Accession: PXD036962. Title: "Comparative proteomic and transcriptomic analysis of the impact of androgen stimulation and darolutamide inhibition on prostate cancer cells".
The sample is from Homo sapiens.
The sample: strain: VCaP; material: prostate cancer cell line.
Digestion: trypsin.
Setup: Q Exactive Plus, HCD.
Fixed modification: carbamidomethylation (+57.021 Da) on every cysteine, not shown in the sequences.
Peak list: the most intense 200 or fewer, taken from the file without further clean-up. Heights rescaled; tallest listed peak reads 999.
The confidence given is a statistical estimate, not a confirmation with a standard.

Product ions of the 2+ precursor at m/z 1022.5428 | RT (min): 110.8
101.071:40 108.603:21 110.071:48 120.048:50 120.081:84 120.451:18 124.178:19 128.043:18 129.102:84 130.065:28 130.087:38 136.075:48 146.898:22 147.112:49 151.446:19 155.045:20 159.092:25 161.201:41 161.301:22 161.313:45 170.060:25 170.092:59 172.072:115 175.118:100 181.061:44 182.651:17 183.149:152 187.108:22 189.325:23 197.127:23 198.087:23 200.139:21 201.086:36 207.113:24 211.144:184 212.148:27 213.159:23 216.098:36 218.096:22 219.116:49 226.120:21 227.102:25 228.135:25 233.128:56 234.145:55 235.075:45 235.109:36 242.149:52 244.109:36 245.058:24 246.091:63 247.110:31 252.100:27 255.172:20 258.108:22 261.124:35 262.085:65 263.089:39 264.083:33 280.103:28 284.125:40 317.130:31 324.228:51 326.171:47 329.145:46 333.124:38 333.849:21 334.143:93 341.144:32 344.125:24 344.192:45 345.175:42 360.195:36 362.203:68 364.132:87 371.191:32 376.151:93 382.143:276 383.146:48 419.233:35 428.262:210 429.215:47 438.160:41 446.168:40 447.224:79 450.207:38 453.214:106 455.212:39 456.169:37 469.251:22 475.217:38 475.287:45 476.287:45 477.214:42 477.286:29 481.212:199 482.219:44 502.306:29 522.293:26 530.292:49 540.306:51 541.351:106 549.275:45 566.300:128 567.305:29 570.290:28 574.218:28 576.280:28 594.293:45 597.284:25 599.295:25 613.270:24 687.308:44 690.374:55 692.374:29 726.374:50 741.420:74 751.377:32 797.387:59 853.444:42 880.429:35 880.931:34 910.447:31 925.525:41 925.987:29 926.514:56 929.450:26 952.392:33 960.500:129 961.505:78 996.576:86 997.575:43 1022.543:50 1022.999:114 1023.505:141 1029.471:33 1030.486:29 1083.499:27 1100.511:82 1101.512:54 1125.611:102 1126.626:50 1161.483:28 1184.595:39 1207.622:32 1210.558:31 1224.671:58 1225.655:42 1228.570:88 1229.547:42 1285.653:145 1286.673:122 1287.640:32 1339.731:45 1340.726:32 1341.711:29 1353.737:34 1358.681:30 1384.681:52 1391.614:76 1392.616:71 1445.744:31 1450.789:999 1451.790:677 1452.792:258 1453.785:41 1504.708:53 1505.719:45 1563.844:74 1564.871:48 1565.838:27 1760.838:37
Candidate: FSM(+15.99)VLPEVEAALAEIPGVR [99%]
PTMs: oxidation on M3
Calculated monoisotopic mass: 2043.0711 Da
Error: -0.0 ppm
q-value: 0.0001
From protein: Isochorismatase domain-containing protein 1 (ISOC1, Q96CN7)
Residues: 185-203
Measured neutral mass: 2043.071 Da
Interpreted peaks:
* 120.081 = imm F
* 175.118 = y1
* 207.113 = a2
* 235.109 = b2
* 326.171 = int(PEV)
* 334.143 = int(SM(+15.99)V)
* 360.195 = int(M(+15.99)VL)
* 364.132 = b3-H2O
* 371.191 = int(VEAA)
* 382.143 = b3
* 383.146 = b3 M+1
* 428.262 = y4
* 447.224 = int(SM(+15.99)VL)
* 453.214 = a4
* 455.212 = int(PEVE)
* 481.212 = b4
* 482.219 = b4 M+1
* 530.292 = b5-CH4SO
* 541.351 = y5
* 566.300 = a5
* 567.305 = a5 M+1
* 576.280 = b5-H2O
* 594.293 = b5
* 597.284 = int(PEVEAA)
* 741.420 = y7
* 996.576 = y10
* 997.575 = y10 M+1
* 1022.543 = p++
* 1125.611 = y11
* 1224.671 = y12
* 1285.653 = b12-H2O
* 1353.737 = y13
* 1450.789 = y14
* 1451.790 = y14 M+1
* 1452.792 = y14 M+2
* 1453.785 = y14 M+3
* 1563.844 = y15